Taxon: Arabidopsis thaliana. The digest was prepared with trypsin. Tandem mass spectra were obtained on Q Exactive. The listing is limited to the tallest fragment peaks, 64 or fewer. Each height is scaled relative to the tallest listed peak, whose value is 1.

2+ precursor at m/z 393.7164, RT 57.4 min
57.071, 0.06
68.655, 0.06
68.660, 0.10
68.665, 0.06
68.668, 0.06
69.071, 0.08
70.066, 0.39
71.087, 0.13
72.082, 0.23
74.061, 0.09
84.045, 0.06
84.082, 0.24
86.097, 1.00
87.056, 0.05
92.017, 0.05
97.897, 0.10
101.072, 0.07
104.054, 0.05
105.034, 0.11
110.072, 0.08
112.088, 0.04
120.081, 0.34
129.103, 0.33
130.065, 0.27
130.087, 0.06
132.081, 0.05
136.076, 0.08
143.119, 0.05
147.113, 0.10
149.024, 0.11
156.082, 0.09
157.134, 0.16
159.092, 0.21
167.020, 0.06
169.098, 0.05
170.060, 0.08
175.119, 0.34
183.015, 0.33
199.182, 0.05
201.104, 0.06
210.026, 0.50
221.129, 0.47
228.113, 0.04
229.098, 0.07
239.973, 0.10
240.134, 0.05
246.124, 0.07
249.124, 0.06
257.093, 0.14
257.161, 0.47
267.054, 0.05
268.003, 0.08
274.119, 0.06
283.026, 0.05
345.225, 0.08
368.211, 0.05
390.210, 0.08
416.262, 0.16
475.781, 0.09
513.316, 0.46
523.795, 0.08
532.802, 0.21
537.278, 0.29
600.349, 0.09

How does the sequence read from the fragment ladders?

With m/z 393.7164 and charge 2+, the precursor has a neutral mass of 785.418 Da.

y series (read from the C-terminus; start 19.018, water plus a proton):
y1 175.119: +156.101 = R
y3 345.225: +170.106 = a mass that would fit A + V, or G + L/I
y4 416.262: +71.037 = A
y5 513.316: +97.054 = P
y6 600.349: +87.033 = S
From the final y ion to the full peptide (MH+): 186.08 = W

That gives WSPA<gap 170.106>R; these steps do not settle the rest.

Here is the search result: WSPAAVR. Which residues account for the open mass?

- AV: calculated 170.106, observed 170.106
Whole peptide: calculated 785.418 Da, measured 785.418.

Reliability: confident, 99%
Peak assignments:
mz,ion
70.066,imm P
72.082,imm V
112.088,imm R-NH3
159.092,imm W
175.119,y(1)
240.134,PAA internal
246.124,a(2)
257.161,y(5)^2+
274.119,b(2)
345.225,y(3)
416.262,y(4)
513.316,y(5)
600.349,y(6)